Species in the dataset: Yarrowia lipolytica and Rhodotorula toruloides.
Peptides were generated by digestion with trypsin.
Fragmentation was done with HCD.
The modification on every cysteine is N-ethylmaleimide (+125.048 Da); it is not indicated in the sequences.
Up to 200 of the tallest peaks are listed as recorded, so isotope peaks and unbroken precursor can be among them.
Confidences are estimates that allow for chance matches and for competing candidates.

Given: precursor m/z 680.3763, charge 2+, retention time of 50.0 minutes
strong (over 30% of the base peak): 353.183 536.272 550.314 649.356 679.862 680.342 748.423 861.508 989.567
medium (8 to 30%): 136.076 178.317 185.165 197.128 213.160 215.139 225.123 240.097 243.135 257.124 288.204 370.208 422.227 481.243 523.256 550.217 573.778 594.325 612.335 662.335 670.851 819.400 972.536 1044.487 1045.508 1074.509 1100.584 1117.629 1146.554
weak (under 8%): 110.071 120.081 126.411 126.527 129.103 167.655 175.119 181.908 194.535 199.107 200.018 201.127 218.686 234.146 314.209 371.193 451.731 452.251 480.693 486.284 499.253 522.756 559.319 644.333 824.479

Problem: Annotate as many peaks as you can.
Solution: 234.146 (y(2) +SK) | 422.227 (y(4) +ST) | 536.272 (y(5) +N) | 649.356 (y(6) +L) | 748.423 (y(7) +V) | 861.508 (y(8) +L) | 989.567 (y(9) +Q) | 1117.629 (y(10) +Q) | 559.319 (y(10)++) | 243.135 (b(2) +EI) | 371.193 (b(3) +Q) | 499.253 (b(4) +Q) | 612.335 (b(5) +L) | 129.103 (y(1)-H2O) | 972.536 (y(9)-NH3) | 486.284 (y(9)-H2O++) | 550.314 (y(10)-H2O++) | 225.123 (b(2)-H2O) | 353.183 (b(3)-H2O) | 481.243 (b(4)-H2O) | 594.325 (b(5)-H2O) | 215.139 (a(2)) | 185.165 (internal LV-CO) | 213.160 (internal LV) | 257.124 (internal QQ) | 370.208 (internal IQQ)

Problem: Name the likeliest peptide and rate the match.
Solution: EIQQLVLNSTSK - 99%